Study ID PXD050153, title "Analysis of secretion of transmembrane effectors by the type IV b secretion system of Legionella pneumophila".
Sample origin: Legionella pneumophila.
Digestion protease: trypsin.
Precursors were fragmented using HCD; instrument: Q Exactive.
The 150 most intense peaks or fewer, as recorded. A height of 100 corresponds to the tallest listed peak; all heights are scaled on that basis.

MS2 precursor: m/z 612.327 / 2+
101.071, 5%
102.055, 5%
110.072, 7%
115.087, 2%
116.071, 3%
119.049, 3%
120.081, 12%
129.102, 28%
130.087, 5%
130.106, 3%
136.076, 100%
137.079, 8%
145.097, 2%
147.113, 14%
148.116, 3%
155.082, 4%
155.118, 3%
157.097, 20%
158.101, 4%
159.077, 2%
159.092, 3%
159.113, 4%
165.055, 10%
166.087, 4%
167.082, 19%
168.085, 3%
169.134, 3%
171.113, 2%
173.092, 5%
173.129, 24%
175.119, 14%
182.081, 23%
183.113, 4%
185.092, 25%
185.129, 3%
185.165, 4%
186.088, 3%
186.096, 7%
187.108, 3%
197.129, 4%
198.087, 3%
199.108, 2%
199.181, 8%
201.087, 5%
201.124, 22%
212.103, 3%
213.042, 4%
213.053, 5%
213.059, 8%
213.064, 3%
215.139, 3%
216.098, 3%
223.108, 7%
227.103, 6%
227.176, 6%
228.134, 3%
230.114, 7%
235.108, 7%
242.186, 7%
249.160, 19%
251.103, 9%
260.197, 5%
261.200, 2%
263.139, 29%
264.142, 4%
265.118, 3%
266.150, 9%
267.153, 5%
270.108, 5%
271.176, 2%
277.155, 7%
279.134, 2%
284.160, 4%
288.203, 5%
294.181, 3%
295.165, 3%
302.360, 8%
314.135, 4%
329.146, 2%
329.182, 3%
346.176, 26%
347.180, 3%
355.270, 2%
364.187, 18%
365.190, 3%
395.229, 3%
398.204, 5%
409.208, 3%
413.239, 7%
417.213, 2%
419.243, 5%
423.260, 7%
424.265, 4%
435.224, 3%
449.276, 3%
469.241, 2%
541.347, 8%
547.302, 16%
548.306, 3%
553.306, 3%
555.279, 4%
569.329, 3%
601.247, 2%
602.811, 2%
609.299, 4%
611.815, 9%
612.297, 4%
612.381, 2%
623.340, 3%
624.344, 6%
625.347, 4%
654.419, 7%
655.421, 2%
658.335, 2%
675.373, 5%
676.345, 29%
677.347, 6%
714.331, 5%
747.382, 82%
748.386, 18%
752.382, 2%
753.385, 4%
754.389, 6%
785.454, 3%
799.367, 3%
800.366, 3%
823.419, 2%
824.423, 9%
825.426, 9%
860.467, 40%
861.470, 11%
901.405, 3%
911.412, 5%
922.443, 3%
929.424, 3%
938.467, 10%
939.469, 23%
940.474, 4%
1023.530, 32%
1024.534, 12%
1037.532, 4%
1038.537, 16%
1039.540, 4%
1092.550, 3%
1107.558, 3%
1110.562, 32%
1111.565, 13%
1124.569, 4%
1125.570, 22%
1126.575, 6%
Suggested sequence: ISYLAEQMIR (99%)
Chemical formula: C54H90N14O16S
Matched intensity: 48%
Backbone bonds with an ion: 9 of 9
Observed mass: 1222.639 Da
Explained peaks: 175.119 [y1], 288.203 [y2], 419.243 [y3], 547.302 [y4], 676.345 [y5], 747.382 [y6], 860.467 [y7], 1023.530 [y8], 1110.562 [y9], 201.124 [b2], 364.187 [b3], 271.176 [y2-NH3], 658.335 [y5-H2O], 1092.550 [y9-H2O], 183.113 [b2-H2O], 346.176 [b3-H2O], 173.129 [a2], 173.092 [internal AE-CO], 185.129 [internal LA], 201.087 [internal AE], 223.108 [internal SY-CO], 249.160 [internal YL-CO], 251.103 [internal SY], 277.155 [internal YL], 329.146 [internal AEQ], 435.224 [internal SYLA], 101.071 [Imm-Q], 102.055 [Imm-E], 136.076 [Imm-Y], 137.079 [Imm-Y isotope], 347.180 [b3-H2O isotope], 365.190 [b3 isotope], 548.306 [y4 isotope], 677.347 [y5 isotope], 748.386 [y6 isotope], 861.470 [y7 isotope], 1024.534 [y8 isotope], 1111.565 [y9 isotope]